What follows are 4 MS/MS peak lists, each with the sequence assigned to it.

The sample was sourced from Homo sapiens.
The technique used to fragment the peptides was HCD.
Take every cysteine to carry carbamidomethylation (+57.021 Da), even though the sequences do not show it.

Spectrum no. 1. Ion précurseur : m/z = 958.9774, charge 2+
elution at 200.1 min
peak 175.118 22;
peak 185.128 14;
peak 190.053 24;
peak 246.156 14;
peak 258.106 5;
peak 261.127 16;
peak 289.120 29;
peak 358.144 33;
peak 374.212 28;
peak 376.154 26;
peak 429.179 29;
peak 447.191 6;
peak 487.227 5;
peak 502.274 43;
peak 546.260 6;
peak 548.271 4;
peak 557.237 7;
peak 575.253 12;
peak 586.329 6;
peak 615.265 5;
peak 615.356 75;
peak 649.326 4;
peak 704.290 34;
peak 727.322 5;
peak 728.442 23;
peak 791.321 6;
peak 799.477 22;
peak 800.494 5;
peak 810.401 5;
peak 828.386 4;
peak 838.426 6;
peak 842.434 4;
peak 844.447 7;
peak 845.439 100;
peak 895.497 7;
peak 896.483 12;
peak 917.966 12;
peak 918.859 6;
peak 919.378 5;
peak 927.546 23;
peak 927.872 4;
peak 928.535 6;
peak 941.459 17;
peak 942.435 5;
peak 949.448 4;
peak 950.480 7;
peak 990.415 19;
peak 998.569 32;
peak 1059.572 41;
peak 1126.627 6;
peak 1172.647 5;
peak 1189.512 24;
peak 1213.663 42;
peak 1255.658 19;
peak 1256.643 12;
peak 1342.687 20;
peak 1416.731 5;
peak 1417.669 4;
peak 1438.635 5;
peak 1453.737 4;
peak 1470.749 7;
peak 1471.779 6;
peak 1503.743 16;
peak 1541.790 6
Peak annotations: y5 = 615.356, y4 = 502.274, y11 = 1213.663, b6 = 704.290, b3-H2O = 358.144, y9 = 998.569, b4-H2O = 429.179, b2 = 289.120, y3 = 374.212, b3 = 376.154, b1 = 190.053, b11 = 1189.512, y8 = 927.546, y6 = 728.442, y7 = 799.477, y1 = 175.118, y12 = 1342.687, b9 = 990.415, a2 = 261.127, y2 = 246.156, internal AI = 185.128, b5 = 575.253, y13 = 1470.749, b5-H2O = 557.237, y14 = 1541.790, b7 = 791.321, y10 = 1126.627, b4 = 447.191, internal QE = 258.106, b8 = 919.378, b7-CH4SO = 727.322, y13-NH3 = 1453.737
Match: [+42.0106]-M[+15.9949]VSAQESQAQAILQQAR (confidence 0.99)
Mods: acetylation on the N-terminus and oxidation on M1 | Monoisotopic mass: 1915.9422 Da | Mass error: -1.0 ppm | Backbone bonds with an ion: 16 of 16

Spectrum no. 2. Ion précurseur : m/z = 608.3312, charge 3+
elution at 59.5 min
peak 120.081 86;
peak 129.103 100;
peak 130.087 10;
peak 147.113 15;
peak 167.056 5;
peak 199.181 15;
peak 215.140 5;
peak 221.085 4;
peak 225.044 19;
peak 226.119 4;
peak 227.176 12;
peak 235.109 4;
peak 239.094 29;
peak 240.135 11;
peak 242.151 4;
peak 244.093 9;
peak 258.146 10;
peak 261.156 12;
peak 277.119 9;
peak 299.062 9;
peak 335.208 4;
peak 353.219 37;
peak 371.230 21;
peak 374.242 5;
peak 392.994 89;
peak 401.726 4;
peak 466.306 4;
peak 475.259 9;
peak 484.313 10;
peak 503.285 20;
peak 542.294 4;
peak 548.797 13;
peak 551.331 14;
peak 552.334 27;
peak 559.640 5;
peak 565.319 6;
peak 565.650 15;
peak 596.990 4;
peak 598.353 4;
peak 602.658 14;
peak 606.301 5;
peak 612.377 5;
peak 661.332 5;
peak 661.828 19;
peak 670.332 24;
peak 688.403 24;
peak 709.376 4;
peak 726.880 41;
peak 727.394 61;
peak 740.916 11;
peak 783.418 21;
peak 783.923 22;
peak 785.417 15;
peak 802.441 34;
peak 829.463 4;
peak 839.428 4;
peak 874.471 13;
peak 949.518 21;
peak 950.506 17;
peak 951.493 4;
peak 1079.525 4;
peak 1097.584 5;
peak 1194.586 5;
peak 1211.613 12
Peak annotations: y1-H2O = 129.103, imm(F) = 120.081, b6 = 727.394, y12++ = 726.880, b3-H2O = 353.219, y7 = 802.441, y6 = 688.403, y11++ = 670.332, y13++ isotope = 783.923, b3 = 371.230, y13++ = 783.418, y8 = 949.518, y4 = 503.285, y11-NH3++ = 661.828, y7-NH3 = 785.417, y1 = 147.113, internal LL-CO = 199.181, precursor-NH3+++ = 602.658, b7 = 874.471, y9++ = 548.797, y2 = 261.156, internal LL = 227.176, y10 = 1211.613, b2-H2O = 240.135, b2 = 258.146, y1-NH3 = 130.087, b4 = 484.313, y8++ = 475.259, internal QD = 244.093, y14+++ = 565.319, y3 = 374.242, b5 = 612.377, y11-H2O++ = 661.332, y10++ = 606.301, y10-NH3 = 1194.586, internal LQ = 242.151, y7++ = 401.726, b4-H2O = 466.306
Match: Q[+0.9840]KLLQDFFNGKELNK (confidence 0.99)
Mods: deamidation on Q1 | Monoisotopic mass: 1821.9625 Da | Mass error: +5.1 ppm | Backbone bonds with an ion: 13 of 14

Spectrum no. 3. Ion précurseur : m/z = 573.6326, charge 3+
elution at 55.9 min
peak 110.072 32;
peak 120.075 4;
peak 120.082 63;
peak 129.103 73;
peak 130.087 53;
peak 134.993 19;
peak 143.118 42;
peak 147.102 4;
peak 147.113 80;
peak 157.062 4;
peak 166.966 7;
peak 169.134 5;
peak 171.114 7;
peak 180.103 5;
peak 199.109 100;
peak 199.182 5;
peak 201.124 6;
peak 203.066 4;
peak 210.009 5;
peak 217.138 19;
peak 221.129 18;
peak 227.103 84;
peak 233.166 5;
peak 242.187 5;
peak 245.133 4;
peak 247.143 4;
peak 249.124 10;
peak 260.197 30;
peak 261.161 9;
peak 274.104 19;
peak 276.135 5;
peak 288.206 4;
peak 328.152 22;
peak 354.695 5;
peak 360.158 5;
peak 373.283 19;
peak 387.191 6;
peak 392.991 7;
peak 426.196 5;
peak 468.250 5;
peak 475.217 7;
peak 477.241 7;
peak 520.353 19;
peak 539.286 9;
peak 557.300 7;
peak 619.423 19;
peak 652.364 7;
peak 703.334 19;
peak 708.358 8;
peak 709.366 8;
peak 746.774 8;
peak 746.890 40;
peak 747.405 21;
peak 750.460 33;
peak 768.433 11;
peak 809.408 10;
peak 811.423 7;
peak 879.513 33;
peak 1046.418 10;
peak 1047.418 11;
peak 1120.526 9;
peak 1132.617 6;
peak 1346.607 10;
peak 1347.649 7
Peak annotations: a2 = 199.109, b2 = 227.103, y1 = 147.113, y1-H2O = 129.103, imm(F) = 120.082, y1-NH3 = 130.087, y12++ = 746.890, y6 = 750.460, y7 = 879.513, imm(H) = 110.072, y2 = 260.197, b3 = 328.152, y4 = 520.353, y5 = 619.423, y3 = 373.283, b6 = 703.334, internal TF-CO = 221.129, internal TF = 249.124, b11 = 1346.607, internal FL = 261.161, y13++ = 811.423, y9-H2O++ = 557.300, b4 = 475.217, internal EMV = 360.158, internal FL-CO = 233.166, y2-H2O = 242.187
Match: PETFLDHEMVFLLK (confidence 0.99)
Mods: none | Monoisotopic mass: 1717.8749 Da | Mass error: +0.6 ppm | Backbone bonds with an ion: 12 of 13

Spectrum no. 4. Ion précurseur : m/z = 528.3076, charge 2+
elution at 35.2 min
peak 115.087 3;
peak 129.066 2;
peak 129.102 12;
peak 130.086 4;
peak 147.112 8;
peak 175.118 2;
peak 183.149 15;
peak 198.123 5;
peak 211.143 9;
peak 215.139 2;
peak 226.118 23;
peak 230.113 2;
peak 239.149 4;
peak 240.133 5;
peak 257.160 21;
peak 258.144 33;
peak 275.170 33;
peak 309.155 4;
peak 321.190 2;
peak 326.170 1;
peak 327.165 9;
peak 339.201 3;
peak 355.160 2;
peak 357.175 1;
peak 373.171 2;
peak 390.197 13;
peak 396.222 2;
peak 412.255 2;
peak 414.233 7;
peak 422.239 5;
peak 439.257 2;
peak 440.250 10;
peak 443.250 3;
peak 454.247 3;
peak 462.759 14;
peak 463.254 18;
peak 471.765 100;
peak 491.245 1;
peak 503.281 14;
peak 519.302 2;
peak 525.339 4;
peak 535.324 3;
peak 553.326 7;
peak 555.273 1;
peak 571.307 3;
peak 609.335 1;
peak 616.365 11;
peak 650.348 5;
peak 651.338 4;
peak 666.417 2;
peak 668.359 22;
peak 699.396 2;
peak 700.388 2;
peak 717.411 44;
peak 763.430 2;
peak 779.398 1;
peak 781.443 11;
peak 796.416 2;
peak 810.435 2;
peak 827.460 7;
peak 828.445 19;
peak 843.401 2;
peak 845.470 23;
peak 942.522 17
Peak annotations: y8++ = 471.765, y6 = 717.411, y2-NH3 = 258.144, y2 = 275.170, internal PQ = 226.118, y7 = 845.470, internal PQTLLD = 668.359, y2-H2O = 257.160, y7-NH3 = 828.445, y8-NH3++ = 463.254, y8 = 942.522, a2 = 183.149, y4 = 503.281, y8-H2O++ = 462.759, y3 = 390.197, y1-H2O = 129.102, y5 = 616.365, b7 = 781.443, b4 = 440.250, b2 = 211.143, internal PQT = 327.165, y1 = 147.112, y7-H2O = 827.460, y7-H2O++ = 414.233, b4-H2O = 422.239, internal PQ-CO = 198.123, y1-NH3 = 130.086, internal PQT-H2O = 309.155, b5-H2O = 535.324, b3 = 339.201, internal TLLD = 443.250, y6-H2O = 699.396, b6 = 666.417, b3-H2O = 321.190, precursor-H2O++ = 519.302, internal TL = 215.139, y6-NH3 = 700.388, b7-H2O = 763.430, y3-NH3 = 373.171, a4 = 412.255, internal QT = 230.113, internal LDQ = 357.175
Match: LPQTLLDQK (confidence 0.99)
Mods: none | Monoisotopic mass: 1054.6023 Da | Mass error: -1.5 ppm | Backbone bonds with an ion: 8 of 8